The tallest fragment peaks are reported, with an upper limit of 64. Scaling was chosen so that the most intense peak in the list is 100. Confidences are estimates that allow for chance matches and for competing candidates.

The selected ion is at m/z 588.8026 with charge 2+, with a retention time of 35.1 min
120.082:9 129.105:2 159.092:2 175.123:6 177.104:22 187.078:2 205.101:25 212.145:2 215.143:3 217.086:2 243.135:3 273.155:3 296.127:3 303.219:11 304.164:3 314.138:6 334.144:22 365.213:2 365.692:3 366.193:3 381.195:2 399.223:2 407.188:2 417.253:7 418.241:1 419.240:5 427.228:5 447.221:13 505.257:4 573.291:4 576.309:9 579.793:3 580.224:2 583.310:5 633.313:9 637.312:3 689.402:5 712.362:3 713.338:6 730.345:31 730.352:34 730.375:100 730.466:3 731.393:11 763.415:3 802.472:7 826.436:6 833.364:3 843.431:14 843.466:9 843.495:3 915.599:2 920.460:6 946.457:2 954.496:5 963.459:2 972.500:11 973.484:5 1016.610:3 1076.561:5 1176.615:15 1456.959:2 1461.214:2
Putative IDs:
1. GFELPSEIER (99%)
Modified residues: none
Chemical formula: C52H81N13O18
Bonds covered: 7 of 9
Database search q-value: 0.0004
Annotated peaks: 175.123 (y1 +R) | 304.164 (y2 +E) | 417.253 (y3 +I) | 633.313 (y5 +SE) | 730.375 (y6 +P) | 365.692 (y6(2+)) | 843.466 (y7 +L) | 972.500 (y8 +E) | 205.101 (b2 +GF) | 334.144 (b3 +E) | 447.221 (b4 +L) | 712.362 (y6-H2O) | 713.338 (y6-NH3) | 826.436 (y7-NH3) | 954.496 (y8-H2O) | 177.104 (a2) | 579.793 (p-H2O(2+)) | 243.135 (internal EL) | 296.127 (internal PSE-H2O) | 314.138 (internal PSE) | 120.082 (Imm-F)

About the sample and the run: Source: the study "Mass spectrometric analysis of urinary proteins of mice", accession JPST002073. Organism: Mus musculus. Recorded for this sample: material: urine. Digested with trypsin. The data come from TripleTOF 5600.